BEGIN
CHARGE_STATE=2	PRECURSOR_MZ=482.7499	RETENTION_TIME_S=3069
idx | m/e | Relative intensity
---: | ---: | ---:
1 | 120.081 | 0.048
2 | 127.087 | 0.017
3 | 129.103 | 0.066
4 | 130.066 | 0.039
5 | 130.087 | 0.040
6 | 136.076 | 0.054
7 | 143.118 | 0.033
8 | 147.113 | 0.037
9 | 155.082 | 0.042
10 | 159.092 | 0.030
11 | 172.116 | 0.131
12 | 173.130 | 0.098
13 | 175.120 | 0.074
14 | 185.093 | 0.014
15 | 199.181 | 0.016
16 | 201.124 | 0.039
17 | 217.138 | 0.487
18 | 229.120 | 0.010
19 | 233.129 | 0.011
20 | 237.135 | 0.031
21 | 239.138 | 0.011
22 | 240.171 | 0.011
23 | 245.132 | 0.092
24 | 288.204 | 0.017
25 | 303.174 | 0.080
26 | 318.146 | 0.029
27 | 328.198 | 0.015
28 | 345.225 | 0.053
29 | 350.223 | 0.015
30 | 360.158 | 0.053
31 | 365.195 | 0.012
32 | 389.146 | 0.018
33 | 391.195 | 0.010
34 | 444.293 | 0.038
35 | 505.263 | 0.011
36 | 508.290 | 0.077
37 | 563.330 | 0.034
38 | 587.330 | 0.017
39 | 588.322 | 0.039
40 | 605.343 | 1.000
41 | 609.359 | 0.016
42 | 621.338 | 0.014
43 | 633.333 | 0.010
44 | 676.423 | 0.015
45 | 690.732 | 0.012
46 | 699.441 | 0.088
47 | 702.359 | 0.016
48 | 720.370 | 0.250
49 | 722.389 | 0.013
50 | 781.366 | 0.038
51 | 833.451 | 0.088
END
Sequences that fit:
- MLDPYGIR - 99%
Molecular formula: C43H69N11O12S | Monoisotopic mass: 963.4848 Da | Error: +0.5 ppm | Intensity explained: 69% | Bonds covered: 7 of 7 | Observed mass: 963.485 Da | Stretches of unproven order: none
Marked peaks:
605.343	y5+
217.138	a2+
720.370	y6+
245.132	b2+
833.451	y7+
303.174	y5++
508.290	y4+
175.120	y1+
136.076	imm Y
360.158	b3+
345.225	y3+
201.124	int. LD-CO
318.146	int. PYG
288.204	y2+
702.359	y6-H2O+
328.198	y3-NH3+
229.120	int. LD

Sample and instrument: The digest was prepared with trypsin. Recorded with HCD fragmentation (instrument: Q Exactive).